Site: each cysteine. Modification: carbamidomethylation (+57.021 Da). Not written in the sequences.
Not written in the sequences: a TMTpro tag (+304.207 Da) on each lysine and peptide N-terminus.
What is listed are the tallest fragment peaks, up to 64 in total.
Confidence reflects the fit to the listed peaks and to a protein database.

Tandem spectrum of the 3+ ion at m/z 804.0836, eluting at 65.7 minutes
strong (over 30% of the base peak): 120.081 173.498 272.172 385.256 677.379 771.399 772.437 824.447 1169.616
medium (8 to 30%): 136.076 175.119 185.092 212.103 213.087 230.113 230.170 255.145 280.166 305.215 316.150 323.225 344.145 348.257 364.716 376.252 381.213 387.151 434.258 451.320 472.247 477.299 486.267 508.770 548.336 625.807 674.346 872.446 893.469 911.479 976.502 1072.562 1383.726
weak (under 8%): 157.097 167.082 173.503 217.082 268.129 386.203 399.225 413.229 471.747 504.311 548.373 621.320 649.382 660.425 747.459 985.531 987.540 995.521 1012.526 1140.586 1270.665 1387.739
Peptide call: ATAEFSTQTPSLTPSSDIPR
Confidence in the match: confident
Formula: C98[13C]7H169N25[15N]2O37 | Monoisotopic mass: 2409.2348 Da | Backbone bonds with an ion: 17 of 19 | Species: Rattus norvegicus | Residues whose order the peaks leave open: S15-D17
Identified fragments: 677.379 = b4, 771.399 = y7, 1169.616 = y11, 120.081 = F immonium, 385.256 = y3, 824.447 = b5, 272.172 = y2, 175.119 = y1, 548.336 = b3, 185.092 = PS internal, 305.215 = intact tag, 477.299 = b2, 376.252 = b1, 911.479 = b6, 872.446 = y8, 1072.562 = y10, 893.469 = b6-H2O, 348.257 = a1, 316.150 = SDI internal, 212.103 = TQ-H2O internal, 387.151 = PSSD internal, 674.346 = y6, 255.145 = y2-NH3, 230.113 = TQ internal, 167.082 = PS-H2O internal, 985.531 = y9, 399.225 = TPSL internal, 157.097 = PS-CO internal, 649.382 = a4, 1012.526 = b7, 1140.586 = b8, 386.203 = y7(2+), 1270.665 = y12

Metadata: Organism: Rattus norvegicus. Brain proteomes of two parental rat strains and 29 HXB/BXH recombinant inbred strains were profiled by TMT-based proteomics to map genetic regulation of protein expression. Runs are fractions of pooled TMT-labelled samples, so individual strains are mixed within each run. Conditions of this sample: material: whole brain. The proteins underwent trypsin digestion. Precursors were fragmented using HCD; instrument: Orbitrap Fusion.